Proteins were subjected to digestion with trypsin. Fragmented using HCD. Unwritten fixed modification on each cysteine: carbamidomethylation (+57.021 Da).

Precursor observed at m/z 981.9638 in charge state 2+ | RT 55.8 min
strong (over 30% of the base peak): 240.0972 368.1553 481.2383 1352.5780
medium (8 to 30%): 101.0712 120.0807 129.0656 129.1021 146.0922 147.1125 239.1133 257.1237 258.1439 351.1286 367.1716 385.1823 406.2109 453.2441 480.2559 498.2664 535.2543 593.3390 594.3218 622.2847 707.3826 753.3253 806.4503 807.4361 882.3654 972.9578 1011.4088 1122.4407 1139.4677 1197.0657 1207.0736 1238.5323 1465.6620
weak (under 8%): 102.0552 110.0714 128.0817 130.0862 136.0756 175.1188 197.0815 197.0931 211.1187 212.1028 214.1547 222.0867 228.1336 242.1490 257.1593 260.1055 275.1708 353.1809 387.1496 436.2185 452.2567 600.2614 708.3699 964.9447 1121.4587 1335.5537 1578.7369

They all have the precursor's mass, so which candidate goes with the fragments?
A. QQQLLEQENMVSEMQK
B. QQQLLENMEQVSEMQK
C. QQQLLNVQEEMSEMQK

QQQLLNVQEEMSEMQK (C).

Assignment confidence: confident
Marked peaks: a1 (101.0712) | E immonium (102.0552) | y1-H2O (129.1021) | y1-NH3 (130.0862) | y1 (147.1125) | internal-QL-CO (214.1547) | internal-LN (228.1336) | b2-H2O (239.1133) | b2-NH3 (240.0972) | internal-QL (242.1490) | b2 (257.1237) | y2-H2O (257.1593) | y2-NH3 (258.1439) | internal-MQ (260.1055) | y2 (275.1708) | b3-H2O (367.1716) | b3-NH3 (368.1553) | b3 (385.1823) | internal-QEE (387.1496) | y3 (406.2109) | b4-H2O (480.2559) | b4-NH3 (481.2383) | b4 (498.2664) | y4 (535.2543) | b5-H2O (593.3390) | b5-NH3 (594.3218) | y5 (622.2847) | b6-H2O (707.3826) | b6-NH3 (708.3699) | y6 (753.3253) | b7-H2O (806.4503) | b7-NH3 (807.4361) | y7 (882.3654) | p-H2O++ (972.9578) | y8 (1011.4088) | y9-H2O (1121.4587) | y9-NH3 (1122.4407) | y9 (1139.4677) | y10 (1238.5323) | y11-NH3 (1335.5537) | y11 (1352.5780) | y12 (1465.6620) | y13 (1578.7369)